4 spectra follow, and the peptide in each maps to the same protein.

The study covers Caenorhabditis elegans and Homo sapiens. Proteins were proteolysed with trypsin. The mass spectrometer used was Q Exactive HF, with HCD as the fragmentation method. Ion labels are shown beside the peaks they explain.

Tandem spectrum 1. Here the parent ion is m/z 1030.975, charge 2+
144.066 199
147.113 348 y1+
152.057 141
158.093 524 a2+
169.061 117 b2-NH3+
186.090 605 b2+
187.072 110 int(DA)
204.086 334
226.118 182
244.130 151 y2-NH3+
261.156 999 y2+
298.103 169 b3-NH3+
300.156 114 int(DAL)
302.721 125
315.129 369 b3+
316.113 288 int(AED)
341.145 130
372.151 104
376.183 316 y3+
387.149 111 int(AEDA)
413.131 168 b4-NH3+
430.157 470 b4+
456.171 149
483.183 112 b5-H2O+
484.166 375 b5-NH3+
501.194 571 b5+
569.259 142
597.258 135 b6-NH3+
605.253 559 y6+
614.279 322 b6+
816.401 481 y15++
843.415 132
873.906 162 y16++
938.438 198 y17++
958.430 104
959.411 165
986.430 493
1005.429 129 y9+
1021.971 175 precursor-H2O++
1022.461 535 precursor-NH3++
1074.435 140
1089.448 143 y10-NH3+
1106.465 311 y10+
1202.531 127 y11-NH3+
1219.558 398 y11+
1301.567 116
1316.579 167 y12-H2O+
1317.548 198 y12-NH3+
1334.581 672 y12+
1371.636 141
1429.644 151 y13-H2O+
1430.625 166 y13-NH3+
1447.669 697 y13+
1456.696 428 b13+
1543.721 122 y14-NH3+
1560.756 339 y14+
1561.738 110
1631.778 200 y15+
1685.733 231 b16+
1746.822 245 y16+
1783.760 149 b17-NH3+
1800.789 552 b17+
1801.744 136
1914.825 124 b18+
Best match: NAEDALLDITREDGGDDNK
Reliability: 0.99

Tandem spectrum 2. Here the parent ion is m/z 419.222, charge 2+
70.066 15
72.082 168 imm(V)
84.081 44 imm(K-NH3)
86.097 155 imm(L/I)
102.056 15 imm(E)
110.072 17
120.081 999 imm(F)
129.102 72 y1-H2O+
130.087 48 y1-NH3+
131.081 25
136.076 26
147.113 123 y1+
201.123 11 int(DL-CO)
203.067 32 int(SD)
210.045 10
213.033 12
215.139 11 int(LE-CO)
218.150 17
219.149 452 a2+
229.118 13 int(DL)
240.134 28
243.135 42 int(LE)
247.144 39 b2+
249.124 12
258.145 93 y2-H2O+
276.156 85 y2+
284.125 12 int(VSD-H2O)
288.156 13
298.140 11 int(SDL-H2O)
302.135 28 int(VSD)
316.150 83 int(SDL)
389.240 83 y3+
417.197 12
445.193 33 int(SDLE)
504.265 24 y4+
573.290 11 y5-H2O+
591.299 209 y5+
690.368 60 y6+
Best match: FVSDLEK
Reliability: 0.99

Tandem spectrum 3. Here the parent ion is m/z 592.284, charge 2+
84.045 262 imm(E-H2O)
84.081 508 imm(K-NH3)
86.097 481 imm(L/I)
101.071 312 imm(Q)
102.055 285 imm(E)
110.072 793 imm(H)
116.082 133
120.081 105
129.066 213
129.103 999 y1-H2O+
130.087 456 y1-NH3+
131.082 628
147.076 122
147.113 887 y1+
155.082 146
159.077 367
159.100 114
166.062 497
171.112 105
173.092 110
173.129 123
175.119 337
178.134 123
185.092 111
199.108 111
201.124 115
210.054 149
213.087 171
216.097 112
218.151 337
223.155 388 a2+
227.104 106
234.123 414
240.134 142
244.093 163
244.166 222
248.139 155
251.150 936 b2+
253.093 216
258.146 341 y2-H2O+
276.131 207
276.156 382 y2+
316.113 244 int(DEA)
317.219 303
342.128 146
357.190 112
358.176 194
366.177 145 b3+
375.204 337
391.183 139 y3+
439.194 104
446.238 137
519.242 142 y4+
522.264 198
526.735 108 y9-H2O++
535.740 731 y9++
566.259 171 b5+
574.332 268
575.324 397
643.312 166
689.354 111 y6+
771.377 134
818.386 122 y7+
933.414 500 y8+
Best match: LHDEAVQDEK
Reliability: 0.99

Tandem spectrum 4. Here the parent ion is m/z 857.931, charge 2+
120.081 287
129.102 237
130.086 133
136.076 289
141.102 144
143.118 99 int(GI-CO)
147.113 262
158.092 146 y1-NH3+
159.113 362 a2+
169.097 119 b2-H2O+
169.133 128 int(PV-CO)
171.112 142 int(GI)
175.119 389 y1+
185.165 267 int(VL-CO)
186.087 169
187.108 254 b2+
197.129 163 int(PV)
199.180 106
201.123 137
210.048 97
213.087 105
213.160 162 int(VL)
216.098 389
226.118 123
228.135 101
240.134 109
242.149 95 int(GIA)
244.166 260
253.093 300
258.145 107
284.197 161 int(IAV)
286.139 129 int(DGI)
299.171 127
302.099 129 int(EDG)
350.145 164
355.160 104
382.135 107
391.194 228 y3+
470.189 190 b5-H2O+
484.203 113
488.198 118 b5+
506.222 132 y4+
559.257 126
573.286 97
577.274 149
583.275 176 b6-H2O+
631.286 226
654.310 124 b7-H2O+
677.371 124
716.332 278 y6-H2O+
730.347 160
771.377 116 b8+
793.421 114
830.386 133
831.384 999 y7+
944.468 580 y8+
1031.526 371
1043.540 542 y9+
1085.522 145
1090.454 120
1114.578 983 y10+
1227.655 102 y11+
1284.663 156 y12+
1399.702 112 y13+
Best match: SVEDGIAVLPVEDSER
Reliability: 0.99

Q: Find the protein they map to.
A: Nuclear anchorage protein 1 (anc-1, Q9N4M4, Caenorhabditis elegans).